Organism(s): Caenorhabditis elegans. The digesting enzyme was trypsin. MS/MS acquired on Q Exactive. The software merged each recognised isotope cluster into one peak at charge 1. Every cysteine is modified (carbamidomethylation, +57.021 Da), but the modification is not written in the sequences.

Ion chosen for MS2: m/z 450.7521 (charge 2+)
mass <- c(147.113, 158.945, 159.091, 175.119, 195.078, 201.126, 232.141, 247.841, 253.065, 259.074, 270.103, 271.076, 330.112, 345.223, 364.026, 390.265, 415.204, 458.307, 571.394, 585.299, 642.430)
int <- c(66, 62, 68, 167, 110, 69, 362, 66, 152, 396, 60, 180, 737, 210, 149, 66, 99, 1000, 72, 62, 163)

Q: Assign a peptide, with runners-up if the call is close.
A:
  [Gln->pyro-Glu]-QM[Oxidation]AILLGR, 99%

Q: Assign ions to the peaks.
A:
ion	m/z
y4+	458.31
b3+	330.11
b2+	259.07
y2+	232.14
y3+	345.22
y1+	175.12
y6+	642.43
b2-CH4SO+	195.08
y5+	571.39

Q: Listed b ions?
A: b2 and b3.

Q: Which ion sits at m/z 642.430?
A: m/z 642.430 represents y6+, namely the last 6 residues (AILLGR), charge 1+.